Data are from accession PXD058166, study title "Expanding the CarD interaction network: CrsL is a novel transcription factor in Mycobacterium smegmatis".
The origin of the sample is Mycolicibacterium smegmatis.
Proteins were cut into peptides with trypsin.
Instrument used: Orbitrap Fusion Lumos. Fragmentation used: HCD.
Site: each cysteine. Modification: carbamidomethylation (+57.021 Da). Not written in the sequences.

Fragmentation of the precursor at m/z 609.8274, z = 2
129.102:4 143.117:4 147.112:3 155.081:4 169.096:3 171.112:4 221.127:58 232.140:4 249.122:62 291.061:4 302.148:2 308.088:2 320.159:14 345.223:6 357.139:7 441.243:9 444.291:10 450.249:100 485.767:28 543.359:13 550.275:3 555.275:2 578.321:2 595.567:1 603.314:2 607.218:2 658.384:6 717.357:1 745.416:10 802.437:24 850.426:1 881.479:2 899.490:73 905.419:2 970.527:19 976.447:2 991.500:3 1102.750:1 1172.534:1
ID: TFAPGSDVVIGR
Estimated confidence: 0.99
Modifications: none
Chemical formula: C54H87N15O17
Calculated mass: 1217.6404 Da
Precursor error: -0.2 ppm
Share of listed intensity explained: 93%
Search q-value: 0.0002
Neutral mass: 1217.640 Da
Residues the ladder does not order: T1-F2, G11-R12
Annotated peaks:
- y2, 232.140
- y3, 345.223
- y4, 444.291
- y5, 543.359
- y6, 658.384
- y7, 745.416
- y8, 802.437
- y9, 899.490
- y9++, 450.249
- y10, 970.527
- y10++, 485.767
- b2, 249.122
- b3, 320.159
- y9-H2O, 881.479
- y9-H2O++, 441.243
- b3-H2O, 302.148
- a2, 221.127
- internal-IG-CO, 143.117
- internal-PG, 155.081
- internal-AP, 169.096
- internal-IG, 171.112
- internal-PGSD, 357.139
- internal-PGSDVV, 555.275